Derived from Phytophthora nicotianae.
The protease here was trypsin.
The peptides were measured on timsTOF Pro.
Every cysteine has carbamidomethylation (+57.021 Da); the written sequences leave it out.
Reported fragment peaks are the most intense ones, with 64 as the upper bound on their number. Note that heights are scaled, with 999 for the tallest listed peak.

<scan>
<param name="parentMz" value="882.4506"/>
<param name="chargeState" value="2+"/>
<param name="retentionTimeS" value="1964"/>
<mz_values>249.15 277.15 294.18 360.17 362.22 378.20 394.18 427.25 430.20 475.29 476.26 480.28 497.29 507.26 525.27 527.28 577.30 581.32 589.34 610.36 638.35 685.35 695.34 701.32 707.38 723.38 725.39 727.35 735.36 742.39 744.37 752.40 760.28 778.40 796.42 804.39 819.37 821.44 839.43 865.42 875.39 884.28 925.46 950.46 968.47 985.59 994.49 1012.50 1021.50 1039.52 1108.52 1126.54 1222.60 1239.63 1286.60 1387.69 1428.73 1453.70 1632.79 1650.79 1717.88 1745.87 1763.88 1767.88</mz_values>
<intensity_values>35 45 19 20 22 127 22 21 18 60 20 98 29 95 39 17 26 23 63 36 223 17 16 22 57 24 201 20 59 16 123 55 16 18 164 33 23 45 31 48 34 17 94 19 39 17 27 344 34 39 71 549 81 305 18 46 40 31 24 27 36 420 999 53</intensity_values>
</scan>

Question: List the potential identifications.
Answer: LYTFINSEASGTSVFK
Certainty: 99%
Close rivals: none

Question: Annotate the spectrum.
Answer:
| m/z | ion |
|---|---|
| 277.15 | b(2) |
| 294.18 | y(2) |
| 378.20 | b(3) |
| 480.28 | y(4) |
| 507.26 | b(4)-H2O |
| 525.27 | b(4) |
| 581.32 | y(5) |
| 610.36 | a(5) |
| 638.35 | b(5) |
| 685.35 | y(13)-NH3++ |
| 707.38 | y(7)-H2O |
| 725.39 | y(7) |
| 735.36 | b(6)-NH3 |
| 744.37 | y(14)++ |
| 752.40 | b(6) |
| 778.40 | y(8)-H2O |
| 796.42 | y(8) |
| 839.43 | b(7) |
| 925.46 | y(9) |
| 950.46 | b(8)-H2O |
| 968.47 | b(8) |
| 994.49 | y(10)-H2O |
| 1012.50 | y(10) |
| 1021.50 | b(9)-H2O |
| 1039.52 | b(9) |
| 1108.52 | b(10)-H2O |
| 1126.54 | b(10) |
| 1222.60 | y(12)-NH3 |
| 1239.63 | y(12) |
| 1453.70 | b(14)-NH3 |
| 1632.79 | y(15)-H2O |
| 1650.79 | y(15) |
| 1763.88 | p |

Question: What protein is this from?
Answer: Tenascin-N (AM587_10006503, A0A0W8DZG7), residues 868 to 883.

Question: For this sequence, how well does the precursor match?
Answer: Calc. m/z 882.4462, error +5.0 ppm.

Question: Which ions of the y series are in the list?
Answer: y2, y4, y5, y7, y8, y9, y10, y12, y14 and y15.

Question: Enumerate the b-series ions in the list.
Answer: b2, b3, b4, b5, b6, b7, b8, b9 and b10.